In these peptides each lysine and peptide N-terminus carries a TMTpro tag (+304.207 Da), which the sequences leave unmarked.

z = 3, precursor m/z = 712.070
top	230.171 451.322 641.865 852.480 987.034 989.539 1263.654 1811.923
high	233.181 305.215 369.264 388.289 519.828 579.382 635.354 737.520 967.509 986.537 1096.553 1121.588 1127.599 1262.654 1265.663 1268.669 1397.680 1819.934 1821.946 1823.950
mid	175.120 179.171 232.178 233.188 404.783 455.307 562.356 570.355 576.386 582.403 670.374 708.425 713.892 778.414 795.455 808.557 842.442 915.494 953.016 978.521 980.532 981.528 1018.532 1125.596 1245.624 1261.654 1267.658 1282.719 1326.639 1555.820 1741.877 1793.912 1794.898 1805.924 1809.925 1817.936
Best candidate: KATEEDGSEQK 99%
Theoretical neutral mass: 2133.1735 Da
Intensity explained: 40%
From protein: Antithrombin-III (Serpinc1, P32261)
Location: 62-72
Taxon: Mus musculus
Observed mass: 2133.188 Da
Stretches of unproven order: none
Annotation:
  852.480 y5
  451.322 y1
  641.865 b6^2
  579.382 y2
  305.215 whole tag
  967.509 y6
  1397.680 y10
  369.264 b1^2
  519.828 b4^2
  1096.553 y7
  737.520 b1
  708.425 y3
  562.356 y2-NH3
  842.442 b10^2
  404.783 b2^2
  455.307 b3^2
  1282.719 b6
  778.414 b9^2
  808.557 b2
  1326.639 y9
  795.455 y4
  713.892 b8^2
  670.374 b7^2
  1555.820 b9

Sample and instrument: The sample is from Mus musculus. Proteins were cut into peptides with trypsin. Data were collected with HCD fragmentation on Q Exactive HF.